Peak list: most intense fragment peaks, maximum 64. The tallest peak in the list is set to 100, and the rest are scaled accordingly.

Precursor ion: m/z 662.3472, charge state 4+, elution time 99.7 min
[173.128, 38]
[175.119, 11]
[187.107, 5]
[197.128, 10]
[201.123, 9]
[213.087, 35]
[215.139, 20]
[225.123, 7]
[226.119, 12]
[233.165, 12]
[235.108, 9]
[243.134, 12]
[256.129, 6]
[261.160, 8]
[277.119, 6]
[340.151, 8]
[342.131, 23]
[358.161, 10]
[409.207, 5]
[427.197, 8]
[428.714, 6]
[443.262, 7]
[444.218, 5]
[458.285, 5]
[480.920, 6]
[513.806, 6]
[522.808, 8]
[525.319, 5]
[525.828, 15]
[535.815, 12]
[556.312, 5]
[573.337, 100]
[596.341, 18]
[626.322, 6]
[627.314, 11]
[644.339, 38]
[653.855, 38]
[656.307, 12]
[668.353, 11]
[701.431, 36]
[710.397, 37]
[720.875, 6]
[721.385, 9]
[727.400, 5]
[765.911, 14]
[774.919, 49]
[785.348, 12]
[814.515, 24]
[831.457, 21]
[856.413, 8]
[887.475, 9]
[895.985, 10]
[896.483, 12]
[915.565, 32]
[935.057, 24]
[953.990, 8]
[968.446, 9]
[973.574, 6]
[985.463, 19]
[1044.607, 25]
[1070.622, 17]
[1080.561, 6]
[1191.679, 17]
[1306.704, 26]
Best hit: SLKNSNPDEIEIDFETLKPSTLR
P(correct): 99%
Modified residues: none | Elemental formula: C115H188N30O41 | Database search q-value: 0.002 | Measured neutral mass: 2645.360 Da
Marked peaks:
173.13 → a2
175.12 → y1
197.13 → internal TL-H2O
201.12 → b2
213.09 → internal PD
215.14 → internal TL
225.12 → internal EI-H2O
243.13 → internal EI
277.12 → internal FE
340.15 → internal DEI-H2O
342.13 → internal PDE
358.16 → internal DEI
428.71 → b8^2
443.26 → b4
444.22 → internal KNSN
458.29 → y8^2
513.81 → y9-H2O^2
522.81 → y9^2
556.31 → y5-NH3
573.34 → y5
596.34 → y10^2
626.32 → b6-H2O
627.31 → b6-NH3
644.34 → b6
653.86 → y11^2
668.35 → y17^3
701.43 → y6
710.40 → y12^2
765.91 → y13-H2O^2
774.92 → y13^2
814.52 → y7
831.46 → y14^2
856.41 → b8
887.48 → y15-NH3^2
895.99 → y15^2
896.48 → y15^2 13C
915.57 → y8
968.45 → b9-NH3
985.46 → b9
1044.61 → y9
1191.68 → y10
1306.70 → y11

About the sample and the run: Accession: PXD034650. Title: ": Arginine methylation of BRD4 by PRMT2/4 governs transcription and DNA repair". The sample was taken from Homo sapiens. Sample conditions: strain: HEK293T; material: Myc-BRD4 immunoprecipitate gel band; genotype: overexpression of Myc-BRD4. The sample was digested using trypsin. Mass spectrometer: Orbitrap Fusion Lumos. Fragmentation method: HCD.